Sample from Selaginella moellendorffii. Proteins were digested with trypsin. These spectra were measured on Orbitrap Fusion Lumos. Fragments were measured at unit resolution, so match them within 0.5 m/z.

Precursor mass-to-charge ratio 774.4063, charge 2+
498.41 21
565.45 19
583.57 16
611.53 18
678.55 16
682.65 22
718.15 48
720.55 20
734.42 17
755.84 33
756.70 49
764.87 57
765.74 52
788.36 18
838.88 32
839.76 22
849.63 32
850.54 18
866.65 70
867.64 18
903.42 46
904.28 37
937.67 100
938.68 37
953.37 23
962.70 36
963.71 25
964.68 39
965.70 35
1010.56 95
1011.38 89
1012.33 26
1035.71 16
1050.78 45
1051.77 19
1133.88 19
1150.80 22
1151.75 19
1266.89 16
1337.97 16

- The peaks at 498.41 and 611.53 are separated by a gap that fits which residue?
  Here the gap is 113.12, a match for leucine or isoleucine (L/I) with its residue mass of 113.08.

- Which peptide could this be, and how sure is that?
  LPASEIASTINEFR, probability 99%

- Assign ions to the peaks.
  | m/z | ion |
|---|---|
| 565.45 | y4 |
| 678.55 | y5 |
| 866.65 | y7 |
| 937.67 | y8 |
| 1050.78 | y9 |
| 1266.89 | y11 |
| 1337.97 | y12 |
| 718.15 | y13(2+) |
| 498.41 | b5 |
| 611.53 | b6 |
| 682.65 | b7 |
| 583.57 | a6 |
| 867.64 | y7 iso1 |
| 938.68 | y8 iso1 |
| 1051.77 | y9 iso1 |

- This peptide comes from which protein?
  RCK N-terminal domain-containing protein (SELMODRAFT_127003, D8SX49), residues 558 to 571.

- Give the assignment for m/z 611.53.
  Peak m/z 611.53 -> b6: the first 6 residues (LPASEI), charge 1+.

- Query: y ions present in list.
  y4, y5, y7, y8, y9, y11, y12 and y13.

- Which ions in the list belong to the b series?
  b5, b6 and b7.